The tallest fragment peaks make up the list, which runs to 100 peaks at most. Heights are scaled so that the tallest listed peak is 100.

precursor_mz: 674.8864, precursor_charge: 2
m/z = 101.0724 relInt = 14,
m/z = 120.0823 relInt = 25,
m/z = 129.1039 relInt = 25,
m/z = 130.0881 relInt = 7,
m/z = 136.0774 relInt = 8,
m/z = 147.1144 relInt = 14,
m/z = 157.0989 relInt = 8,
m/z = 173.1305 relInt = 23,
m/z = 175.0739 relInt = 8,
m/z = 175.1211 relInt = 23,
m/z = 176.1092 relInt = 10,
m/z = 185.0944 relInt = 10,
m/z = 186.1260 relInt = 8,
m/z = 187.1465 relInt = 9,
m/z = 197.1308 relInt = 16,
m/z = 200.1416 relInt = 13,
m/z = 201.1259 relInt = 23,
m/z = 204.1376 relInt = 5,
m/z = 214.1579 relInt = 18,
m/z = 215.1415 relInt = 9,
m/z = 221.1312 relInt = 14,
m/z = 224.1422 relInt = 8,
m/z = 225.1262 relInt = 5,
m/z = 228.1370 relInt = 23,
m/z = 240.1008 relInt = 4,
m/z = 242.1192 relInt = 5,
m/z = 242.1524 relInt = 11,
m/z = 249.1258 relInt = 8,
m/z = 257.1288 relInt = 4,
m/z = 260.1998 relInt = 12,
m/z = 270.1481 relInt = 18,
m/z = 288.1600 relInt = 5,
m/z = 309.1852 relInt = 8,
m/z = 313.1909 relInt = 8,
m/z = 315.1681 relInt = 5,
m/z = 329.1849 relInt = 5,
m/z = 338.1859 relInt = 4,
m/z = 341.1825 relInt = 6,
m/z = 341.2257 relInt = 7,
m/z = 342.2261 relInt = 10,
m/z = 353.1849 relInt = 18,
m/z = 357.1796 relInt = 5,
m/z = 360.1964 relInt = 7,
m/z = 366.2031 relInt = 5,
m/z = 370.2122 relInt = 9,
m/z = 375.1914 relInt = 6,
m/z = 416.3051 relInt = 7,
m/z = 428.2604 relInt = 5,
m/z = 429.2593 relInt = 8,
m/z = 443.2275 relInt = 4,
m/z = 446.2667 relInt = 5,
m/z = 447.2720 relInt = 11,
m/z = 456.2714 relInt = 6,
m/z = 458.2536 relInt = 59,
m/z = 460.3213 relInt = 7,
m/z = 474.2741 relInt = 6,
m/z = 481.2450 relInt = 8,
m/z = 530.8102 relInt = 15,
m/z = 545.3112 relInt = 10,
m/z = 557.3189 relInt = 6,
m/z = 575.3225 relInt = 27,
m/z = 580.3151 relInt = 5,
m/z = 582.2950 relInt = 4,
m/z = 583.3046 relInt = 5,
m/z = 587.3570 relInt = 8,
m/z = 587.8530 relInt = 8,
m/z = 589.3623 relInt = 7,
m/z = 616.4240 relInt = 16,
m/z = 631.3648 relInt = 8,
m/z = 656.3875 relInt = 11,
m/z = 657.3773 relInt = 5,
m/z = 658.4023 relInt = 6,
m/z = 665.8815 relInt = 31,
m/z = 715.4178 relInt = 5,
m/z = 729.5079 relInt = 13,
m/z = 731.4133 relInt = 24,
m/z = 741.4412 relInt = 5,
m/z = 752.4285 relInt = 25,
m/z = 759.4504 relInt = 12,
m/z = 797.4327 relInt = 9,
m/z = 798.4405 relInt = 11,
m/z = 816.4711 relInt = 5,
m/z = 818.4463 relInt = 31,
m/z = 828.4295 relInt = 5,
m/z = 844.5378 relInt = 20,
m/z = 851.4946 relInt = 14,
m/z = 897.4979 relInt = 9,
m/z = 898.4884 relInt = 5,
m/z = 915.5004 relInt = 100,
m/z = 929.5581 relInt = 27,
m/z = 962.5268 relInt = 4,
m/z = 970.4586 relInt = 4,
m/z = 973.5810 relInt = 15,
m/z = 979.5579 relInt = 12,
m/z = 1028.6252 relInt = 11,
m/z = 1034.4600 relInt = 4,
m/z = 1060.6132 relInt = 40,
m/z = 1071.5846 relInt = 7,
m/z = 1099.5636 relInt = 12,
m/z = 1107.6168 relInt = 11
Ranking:
1) QLQQVYETVLK, 99%
Modifications: none | Chemical formula: C61H101N15O19 | Calculated monoisotopic mass: 1347.7398 Da | Precursor error: +13.7 ppm | Bond coverage: 8 of 10 | Protein match: Glycosyltransferase (KII88_01750, A0AB35FXA1) | Location: 324-334 | Protein's organism: Leuconostoc gelidum
Fragment annotation: a1 at 101.07; y1-H2O at 129.10; y1-NH3 at 130.09; immonium Y at 136.08; y1 at 147.11; a2 at 214.16; b2-H2O at 224.14; b2-NH3 at 225.13; b2 at 242.15; y2 at 260.20; b3-NH3 at 353.18; b3 at 370.21; y4 at 460.32; b4-NH3 at 481.25; y9-H2O(2+) at 545.31; b5-NH3 at 580.32; y5 at 589.36; precursor-H2O(2+) at 665.88; y6 at 752.43; y7 at 851.49; y8-NH3 at 962.53; y8 at 979.56; y9 at 1107.62

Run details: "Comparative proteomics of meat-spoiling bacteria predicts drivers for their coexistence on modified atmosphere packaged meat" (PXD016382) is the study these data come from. Digestion enzyme: trypsin. Fragment spectra were generated by HCD and measured on Q Exactive HF-X.